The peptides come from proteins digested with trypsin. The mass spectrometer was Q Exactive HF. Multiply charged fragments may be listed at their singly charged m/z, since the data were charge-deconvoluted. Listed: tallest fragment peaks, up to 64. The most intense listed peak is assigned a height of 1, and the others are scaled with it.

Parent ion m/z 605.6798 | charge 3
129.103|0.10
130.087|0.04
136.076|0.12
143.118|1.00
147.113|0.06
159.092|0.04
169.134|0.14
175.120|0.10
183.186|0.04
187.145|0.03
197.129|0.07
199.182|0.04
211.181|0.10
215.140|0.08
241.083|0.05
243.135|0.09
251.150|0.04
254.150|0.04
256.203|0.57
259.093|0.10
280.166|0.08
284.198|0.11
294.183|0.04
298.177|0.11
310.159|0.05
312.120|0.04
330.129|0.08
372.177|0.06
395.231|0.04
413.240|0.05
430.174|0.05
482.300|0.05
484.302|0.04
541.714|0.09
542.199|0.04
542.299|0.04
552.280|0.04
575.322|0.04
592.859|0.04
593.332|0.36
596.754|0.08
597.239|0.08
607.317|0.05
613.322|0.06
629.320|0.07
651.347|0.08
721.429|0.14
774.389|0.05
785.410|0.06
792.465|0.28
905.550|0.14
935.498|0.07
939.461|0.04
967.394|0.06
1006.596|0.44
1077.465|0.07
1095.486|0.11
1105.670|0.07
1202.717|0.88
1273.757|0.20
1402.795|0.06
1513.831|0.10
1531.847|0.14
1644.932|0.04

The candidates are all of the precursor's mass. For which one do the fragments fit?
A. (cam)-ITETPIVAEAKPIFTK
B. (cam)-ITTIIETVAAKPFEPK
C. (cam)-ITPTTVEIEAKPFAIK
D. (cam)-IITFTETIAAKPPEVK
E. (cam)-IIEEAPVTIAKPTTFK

Candidate E: (cam)-IIEEAPVTIAKPTTFK. Match counts for b and y ions: 3 for A, 2 for B, 2 for C, 4 for D and 17 for E.

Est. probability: 85%
Fragment ions: {"y1-H2O+": 129.103, "y1-NH3+": 130.087, "a1+": 143.118, "y1+": 147.113, "internal PV-CO": 169.134, "internal TI-CO": 187.145, "internal PV": 197.129, "internal TI": 215.140, "internal EE-H2O": 241.083, "internal IE": 243.135, "a2+": 256.203, "internal EE": 259.093, "internal PVT-H2O": 280.166, "b2+": 284.198, "y2+": 294.183, "internal PVT": 298.177, "internal EEA-H2O": 312.120, "internal EEA": 330.129, "internal IEE": 372.177, "y3+": 395.231, "b3+": 413.240, "internal PVTIA": 482.300, "y5-H2O+": 575.322, "y11-H2O++": 592.859, "y5+": 593.332, "b5+": 613.322, "y6+": 721.429, "y7+": 792.465, "y8+": 905.550, "y9+": 1006.596, "y10+": 1105.670, "y11+": 1202.717, "y12+": 1273.757, "y13+": 1402.795, "y14-H2O+": 1513.831, "y14+": 1531.847, "y15+": 1644.932}